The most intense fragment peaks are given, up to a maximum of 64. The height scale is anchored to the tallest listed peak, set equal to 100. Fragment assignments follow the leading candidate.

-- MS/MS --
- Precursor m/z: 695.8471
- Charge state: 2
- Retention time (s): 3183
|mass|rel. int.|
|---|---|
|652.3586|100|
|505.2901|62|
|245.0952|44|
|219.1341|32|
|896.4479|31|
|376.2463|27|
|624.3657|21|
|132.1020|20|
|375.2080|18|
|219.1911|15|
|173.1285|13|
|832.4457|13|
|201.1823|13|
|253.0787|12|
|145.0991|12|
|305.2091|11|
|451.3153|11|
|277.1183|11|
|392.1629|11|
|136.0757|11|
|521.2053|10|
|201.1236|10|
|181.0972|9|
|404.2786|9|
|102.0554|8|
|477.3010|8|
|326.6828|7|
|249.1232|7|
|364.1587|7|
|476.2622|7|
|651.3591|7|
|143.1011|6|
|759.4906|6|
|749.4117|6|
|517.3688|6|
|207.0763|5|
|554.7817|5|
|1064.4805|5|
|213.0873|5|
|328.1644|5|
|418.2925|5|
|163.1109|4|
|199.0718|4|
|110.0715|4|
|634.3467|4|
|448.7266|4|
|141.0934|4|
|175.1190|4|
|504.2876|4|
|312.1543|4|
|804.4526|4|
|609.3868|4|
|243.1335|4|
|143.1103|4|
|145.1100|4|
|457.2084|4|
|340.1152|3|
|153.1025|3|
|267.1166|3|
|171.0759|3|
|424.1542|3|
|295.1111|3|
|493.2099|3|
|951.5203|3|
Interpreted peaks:
102.0554,immonium E
132.1020,y1+
201.1236,y2-H2O+
219.1341,y2+
245.0952,PM[Oxidation] internal
249.1232,EF-CO internal
267.1166,M[Oxidation]F-CO internal
277.1183,EF internal
295.1111,M[Oxidation]F internal
305.2091,tag ion
376.2463,b1+
392.1629,FPM[Oxidation] internal
424.1542,M[Oxidation]FE internal
477.3010,a2+
505.2901,b2+
521.2053,EFPM[Oxidation] internal
624.3657,a3+
634.3467,b3-H2O+
652.3586,b3+
749.4117,b4+
832.4457,b5-CH4SO+
896.4479,b5+
Suggested sequence: [iTRAQ8plex]-AEFPM[Oxidation]FESL
Estimated probability: 0.99
Formula: C57[13C]7H95N12[15N]O19S | Monoisotopic mass: 1389.6793 Da | Mass error: +0.2 ppm | Matched intensity: 62% | Bonds covered: 7 of 8 | Protein match: Phosphoglycerate mutase (C7M84_013057, A0A3R7LY50) | Position in protein: 201-209 | Measured neutral mass: 1389.680 Da | Cleavage: one end was not made by the enzyme | Order taken from the database: F6-E7

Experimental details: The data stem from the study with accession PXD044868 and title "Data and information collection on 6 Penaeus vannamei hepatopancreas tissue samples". The sample analysed here came from Penaeus vannamei. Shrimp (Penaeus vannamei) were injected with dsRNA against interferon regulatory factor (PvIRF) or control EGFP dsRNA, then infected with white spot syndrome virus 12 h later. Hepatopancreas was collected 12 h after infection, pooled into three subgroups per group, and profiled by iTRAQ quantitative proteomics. Sample details: material: hepatopancreas; treatment: white spot syndrome virus infection; time: 12 h post infection. Protease used: trypsin. The data come from Q Exactive HF.